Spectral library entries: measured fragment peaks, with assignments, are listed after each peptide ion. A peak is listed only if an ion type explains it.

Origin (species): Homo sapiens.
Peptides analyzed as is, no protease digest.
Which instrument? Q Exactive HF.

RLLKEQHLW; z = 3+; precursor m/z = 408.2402
86.097 / 100 [imm. L/I]
112.087 / 3 [imm. R-NH3]
159.092 / 64 [imm. W]
205.098 / 44 [y1]
223.156 / 4 [int(HL-CO)]
242.198 / 5 [a2]
251.151 / 7 [int(HL)]
270.193 / 8 [b2]
318.181 / 9 [y2]
355.282 / 11 [a3]
383.277 / 15 [b3]
395.168 / 7 [int(EQH)]
453.271 / 13 [b7 2+]
508.253 / 5 [int(EQHL)]
511.372 / 6 [b4]
622.401 / 3 [b5-H2O]
712.335 / 4 [y5]
768.470 / 6 [b6]
1018.618 / 11 [b8]
Match confidence: almost certain, 99%

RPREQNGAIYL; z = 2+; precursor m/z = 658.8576
101.071 / 1 [imm. Q]
102.055 / 1 [imm. E]
112.087 / 1 [imm. R-NH3]
132.102 / 1 [y1]
136.076 / 11 [imm. Y]
254.161 / 1 [b2]
295.165 / 6 [y2]
411.206 / 1 [b7-NH3 2+]
446.724 / 1 [b8-NH3 2+]
455.238 / 2 [b8 2+]
892.440 / 7 [b8-NH3]
909.464 / 1 [b8]
994.556 / 5 [a9]
1005.522 / 8 [b9-NH3]
1022.551 / 5 [b9]
1063.548 / 1 [y9]
1160.605 / 2 [y10]
1185.612 / 6 [b10]
1316.708 / 100 [precursor]
Match confidence: almost certain, 99%

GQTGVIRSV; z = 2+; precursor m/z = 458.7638
72.081 / 27 [imm. V]
74.061 / 13 [imm. T]
84.045 / 18 [imm. Q-NH3]
86.097 / 20 [imm. L/I]
101.071 / 5 [imm. Q]
141.066 / 16 [int(TG-H2O)]
158.093 / 5 [a2]
159.076 / 8 [int(TG)]
169.061 / 58 [b2-NH3]
186.087 / 77 [b2]
205.118 / 5 [y2]
270.108 / 7 [b3-NH3]
287.135 / 9 [b3]
357.219 / 6 [y7-H2O 2+]
361.219 / 28 [y3]
474.303 / 100 [y4]
573.372 / 11 [y5]
630.391 / 67 [y6]
731.441 / 88 [y7]
Match confidence: almost certain, 99%